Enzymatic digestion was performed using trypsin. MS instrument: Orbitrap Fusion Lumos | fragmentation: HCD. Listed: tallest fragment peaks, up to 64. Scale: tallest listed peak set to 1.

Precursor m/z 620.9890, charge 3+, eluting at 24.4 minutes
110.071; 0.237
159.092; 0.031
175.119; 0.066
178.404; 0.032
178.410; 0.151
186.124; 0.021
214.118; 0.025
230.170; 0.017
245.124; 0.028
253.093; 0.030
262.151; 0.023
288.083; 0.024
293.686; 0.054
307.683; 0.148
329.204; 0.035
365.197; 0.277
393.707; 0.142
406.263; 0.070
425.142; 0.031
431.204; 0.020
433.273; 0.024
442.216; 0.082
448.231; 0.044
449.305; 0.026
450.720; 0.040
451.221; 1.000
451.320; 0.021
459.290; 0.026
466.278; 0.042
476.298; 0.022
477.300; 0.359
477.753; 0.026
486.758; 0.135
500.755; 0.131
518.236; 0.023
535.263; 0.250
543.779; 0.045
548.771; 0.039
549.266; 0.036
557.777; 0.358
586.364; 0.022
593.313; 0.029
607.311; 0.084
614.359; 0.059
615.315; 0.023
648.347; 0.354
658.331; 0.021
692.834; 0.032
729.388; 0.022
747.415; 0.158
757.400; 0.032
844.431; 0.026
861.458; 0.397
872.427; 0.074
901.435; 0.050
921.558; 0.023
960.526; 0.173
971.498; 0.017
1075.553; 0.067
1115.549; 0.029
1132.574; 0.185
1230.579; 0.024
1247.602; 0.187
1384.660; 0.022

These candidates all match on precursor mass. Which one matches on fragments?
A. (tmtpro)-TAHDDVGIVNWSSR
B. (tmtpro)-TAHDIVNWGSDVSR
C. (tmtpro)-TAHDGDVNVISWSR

C, sequence (tmtpro)-TAHDGDVNVISWSR. Matched b and y ion counts: 15 for A, 12 for B and 25 for C.

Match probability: 99%
Annotation:
451.22 → b6++
861.46 → y7
477.30 → b2
557.78 → b8++
648.35 → y5
365.20 → b4++
535.26 → y4
110.07 → imm H
1247.60 → y11
1132.57 → y10
960.53 → y8
747.42 → y6
307.68 → b3++
393.71 → b5++
500.76 → b7++
607.31 → b9++
442.22 → b6-H2O++
406.26 → b1
1075.55 → y9
175.12 → y1
614.36 → b3
901.44 → b6
448.23 → y3
548.77 → b8-H2O++
549.27 → b8-NH3++
692.83 → y12++
425.14 → internal-HDGD
159.09 → imm W
253.09 → internal-HD
1115.55 → y10-NH3
245.12 → y2-NH3
459.29 → b2-H2O
449.31 → a2
844.43 → y7-NH3
214.12 → internal-VN
1230.58 → y11-NH3
288.08 → internal-DGD
518.24 → y4-NH3
262.15 → y2
615.32 → p-NH3+++
729.39 → b4
1384.66 → y12
586.36 → a3
186.12 → internal-VN-CO
431.20 → y3-NH3